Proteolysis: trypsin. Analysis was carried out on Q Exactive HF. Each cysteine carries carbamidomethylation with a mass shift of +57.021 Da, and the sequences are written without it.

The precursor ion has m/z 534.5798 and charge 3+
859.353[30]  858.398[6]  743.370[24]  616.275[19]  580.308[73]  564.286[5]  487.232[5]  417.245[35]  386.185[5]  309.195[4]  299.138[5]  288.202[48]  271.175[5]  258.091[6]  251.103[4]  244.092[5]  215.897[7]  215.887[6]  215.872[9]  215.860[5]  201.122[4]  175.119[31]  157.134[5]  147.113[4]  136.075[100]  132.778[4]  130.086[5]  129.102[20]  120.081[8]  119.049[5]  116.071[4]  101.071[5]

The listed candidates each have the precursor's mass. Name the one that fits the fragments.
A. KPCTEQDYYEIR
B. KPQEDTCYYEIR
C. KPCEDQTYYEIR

Pick A, KPCTEQDYYEIR. Counting the matched b and y ions gives 10 for A, 6 for B and 7 for C.

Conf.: 99%
Marked peaks:
136.08 immonium Y
580.31 y_4
288.20 y_2
417.25 y_3
175.12 y_1
859.35 b_7
743.37 y_5
616.28 b_5
258.09 int(PC)
858.40 y_6
271.18 y_2-17
386.19 b_3
487.23 b_4
244.09 int(QD)
101.07 immonium Q